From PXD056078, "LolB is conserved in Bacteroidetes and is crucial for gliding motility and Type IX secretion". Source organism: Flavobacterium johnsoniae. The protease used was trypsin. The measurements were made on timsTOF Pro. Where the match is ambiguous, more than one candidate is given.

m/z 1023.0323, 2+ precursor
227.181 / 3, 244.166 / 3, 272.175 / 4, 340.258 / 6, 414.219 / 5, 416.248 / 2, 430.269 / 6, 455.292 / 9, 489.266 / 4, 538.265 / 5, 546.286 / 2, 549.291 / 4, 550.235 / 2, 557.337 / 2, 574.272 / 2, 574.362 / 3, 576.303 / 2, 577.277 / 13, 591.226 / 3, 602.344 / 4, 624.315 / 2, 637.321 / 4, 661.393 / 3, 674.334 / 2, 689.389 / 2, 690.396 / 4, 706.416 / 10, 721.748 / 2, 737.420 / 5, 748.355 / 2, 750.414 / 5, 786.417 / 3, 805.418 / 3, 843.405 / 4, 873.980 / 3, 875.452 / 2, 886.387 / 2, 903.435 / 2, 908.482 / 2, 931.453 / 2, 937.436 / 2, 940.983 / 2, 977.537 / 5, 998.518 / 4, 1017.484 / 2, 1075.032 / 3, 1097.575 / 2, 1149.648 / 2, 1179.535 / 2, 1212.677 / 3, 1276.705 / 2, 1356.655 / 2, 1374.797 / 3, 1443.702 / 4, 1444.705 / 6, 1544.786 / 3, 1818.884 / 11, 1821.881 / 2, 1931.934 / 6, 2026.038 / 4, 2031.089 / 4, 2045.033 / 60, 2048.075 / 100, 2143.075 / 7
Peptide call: LIIDFSN(deam)GSVYEYISVPK
Conf.: fairly confident
Mods: deamidation on N7
Chemical formula: C96H145N19O30
Precursor mass error: +4.7 ppm
Intensity explained: 23%
Bonds covered: 11 of 17
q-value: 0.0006
Measured neutral mass: 2044.050 Da
Annotation:
| m/z | ion |
|---|---|
| 244.166 | y2 |
| 430.269 | y4 |
| 706.416 | y6 |
| 998.518 | y8 |
| 1097.575 | y9 |
| 549.291 | y9(2+) |
| 1356.655 | y12 |
| 1443.702 | y13 |
| 1818.884 | y16 |
| 1931.934 | y17 |
| 340.258 | b3 |
| 455.292 | b4 |
| 602.344 | b5 |
| 689.389 | b6 |
| 786.417 | b7-18 |
| 931.453 | b9-17 |
| 574.362 | a5 |
| 661.393 | a6 |
| 1444.705 | y13+i |